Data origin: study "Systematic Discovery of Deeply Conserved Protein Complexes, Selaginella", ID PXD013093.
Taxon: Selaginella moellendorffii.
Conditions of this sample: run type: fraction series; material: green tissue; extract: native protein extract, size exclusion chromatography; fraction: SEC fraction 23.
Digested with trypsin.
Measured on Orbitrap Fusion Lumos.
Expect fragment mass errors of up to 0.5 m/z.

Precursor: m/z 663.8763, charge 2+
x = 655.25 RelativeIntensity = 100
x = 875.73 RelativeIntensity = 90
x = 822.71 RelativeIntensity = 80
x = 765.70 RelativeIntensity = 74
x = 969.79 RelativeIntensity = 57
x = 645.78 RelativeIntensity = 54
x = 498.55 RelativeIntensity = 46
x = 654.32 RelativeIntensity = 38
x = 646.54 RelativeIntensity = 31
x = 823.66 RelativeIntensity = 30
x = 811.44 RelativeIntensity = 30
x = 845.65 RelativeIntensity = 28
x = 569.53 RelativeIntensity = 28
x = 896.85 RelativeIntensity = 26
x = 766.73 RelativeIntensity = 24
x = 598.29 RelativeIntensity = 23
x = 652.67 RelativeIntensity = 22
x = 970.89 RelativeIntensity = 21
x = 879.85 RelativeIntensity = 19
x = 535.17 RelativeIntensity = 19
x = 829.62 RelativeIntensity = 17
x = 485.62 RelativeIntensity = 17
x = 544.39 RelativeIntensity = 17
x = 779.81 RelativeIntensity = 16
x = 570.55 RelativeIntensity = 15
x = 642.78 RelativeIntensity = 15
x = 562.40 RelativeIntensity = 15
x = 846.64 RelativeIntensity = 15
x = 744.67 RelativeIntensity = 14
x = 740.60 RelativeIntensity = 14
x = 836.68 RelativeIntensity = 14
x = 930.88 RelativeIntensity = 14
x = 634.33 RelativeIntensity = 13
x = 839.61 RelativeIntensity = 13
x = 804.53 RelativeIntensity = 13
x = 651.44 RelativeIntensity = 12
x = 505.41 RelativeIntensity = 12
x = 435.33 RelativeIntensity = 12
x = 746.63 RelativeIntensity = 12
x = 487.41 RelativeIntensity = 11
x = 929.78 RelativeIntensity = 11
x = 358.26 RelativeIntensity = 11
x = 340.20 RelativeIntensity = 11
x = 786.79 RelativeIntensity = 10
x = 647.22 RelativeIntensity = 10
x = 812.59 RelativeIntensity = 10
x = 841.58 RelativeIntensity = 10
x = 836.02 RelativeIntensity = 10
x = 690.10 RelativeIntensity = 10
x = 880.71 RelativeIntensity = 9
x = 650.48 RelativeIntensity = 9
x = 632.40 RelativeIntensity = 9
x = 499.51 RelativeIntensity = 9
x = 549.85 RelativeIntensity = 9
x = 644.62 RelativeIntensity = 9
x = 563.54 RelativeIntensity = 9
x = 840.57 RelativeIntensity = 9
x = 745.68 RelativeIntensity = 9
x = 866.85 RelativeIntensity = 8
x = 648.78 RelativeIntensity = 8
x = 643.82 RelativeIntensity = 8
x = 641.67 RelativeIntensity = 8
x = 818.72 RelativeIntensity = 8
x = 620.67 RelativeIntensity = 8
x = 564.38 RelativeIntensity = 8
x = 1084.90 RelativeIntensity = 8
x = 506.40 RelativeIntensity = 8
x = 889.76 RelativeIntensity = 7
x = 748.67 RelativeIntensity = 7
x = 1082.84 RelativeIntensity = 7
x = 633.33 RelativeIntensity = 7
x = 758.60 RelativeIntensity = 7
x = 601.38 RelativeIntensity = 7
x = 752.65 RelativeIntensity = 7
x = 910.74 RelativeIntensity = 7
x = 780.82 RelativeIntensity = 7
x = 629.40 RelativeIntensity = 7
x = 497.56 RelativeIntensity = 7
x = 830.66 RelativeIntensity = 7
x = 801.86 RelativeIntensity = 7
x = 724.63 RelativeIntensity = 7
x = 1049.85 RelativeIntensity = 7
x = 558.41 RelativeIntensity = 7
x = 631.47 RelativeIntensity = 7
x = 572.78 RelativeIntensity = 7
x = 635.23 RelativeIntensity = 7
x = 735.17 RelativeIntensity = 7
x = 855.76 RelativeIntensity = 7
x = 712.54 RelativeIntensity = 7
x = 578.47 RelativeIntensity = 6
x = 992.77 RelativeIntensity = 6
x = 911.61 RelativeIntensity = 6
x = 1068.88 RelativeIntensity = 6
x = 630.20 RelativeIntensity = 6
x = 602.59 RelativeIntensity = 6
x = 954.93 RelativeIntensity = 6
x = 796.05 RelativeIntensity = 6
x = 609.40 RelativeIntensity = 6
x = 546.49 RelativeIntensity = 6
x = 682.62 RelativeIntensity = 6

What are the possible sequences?
EEVFGPVAPLIR (firm)

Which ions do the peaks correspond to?
498.55 -> y4 | 569.53 -> y5 | 765.70 -> y7 | 822.71 -> y8 | 969.79 -> y9 | 485.62 -> y9++ | 1068.88 -> y10 | 535.17 -> y10++ | 358.26 -> b3 | 505.41 -> b4 | 562.40 -> b5 | 758.60 -> b7 | 829.62 -> b8 | 748.67 -> y7-NH3 | 487.41 -> b4-H2O | 544.39 -> b5-H2O | 740.60 -> b7-H2O | 631.47 -> a6 | 655.25 -> p-H2O++ | 499.51 -> y4 13C | 766.73 -> y7 13C | 823.66 -> y8 13C | 830.66 -> b8 13C | 970.89 -> y9 13C

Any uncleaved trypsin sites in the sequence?
No, none.

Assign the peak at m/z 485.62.
The signal at m/z 485.62 corresponds to y9++, namely the last 9 residues (FGPVAPLIR), charge 2+.

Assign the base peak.
For m/z 655.25, the assignment is p-H2O++: the whole peptide after loss of water.

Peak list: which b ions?
b3, b4, b5, b7 and b8.